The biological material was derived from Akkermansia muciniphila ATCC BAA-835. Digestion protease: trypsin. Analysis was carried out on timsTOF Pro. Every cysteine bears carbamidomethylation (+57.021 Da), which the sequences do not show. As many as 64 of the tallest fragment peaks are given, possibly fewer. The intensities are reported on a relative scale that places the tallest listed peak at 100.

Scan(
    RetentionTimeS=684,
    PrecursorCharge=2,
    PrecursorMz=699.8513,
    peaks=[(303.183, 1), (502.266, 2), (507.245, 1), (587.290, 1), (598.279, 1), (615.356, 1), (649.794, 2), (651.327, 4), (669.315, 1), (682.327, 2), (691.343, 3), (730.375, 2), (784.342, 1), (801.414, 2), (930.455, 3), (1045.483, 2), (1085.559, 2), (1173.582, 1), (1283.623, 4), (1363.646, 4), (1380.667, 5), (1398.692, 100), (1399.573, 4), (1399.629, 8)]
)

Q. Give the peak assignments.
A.
y4: 502.266
y10(2+): 587.290
b5: 598.279
y5: 615.356
y11(2+): 651.327
b6: 669.315
p-NH3(2+): 691.343
y6: 730.375
b7: 784.342
y7: 801.414
y8: 930.455
y9: 1045.483
y10: 1173.582
y11-H2O: 1283.623
p: 1398.692

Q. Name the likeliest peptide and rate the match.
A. {"PQKDEADIAQQR": "99%"}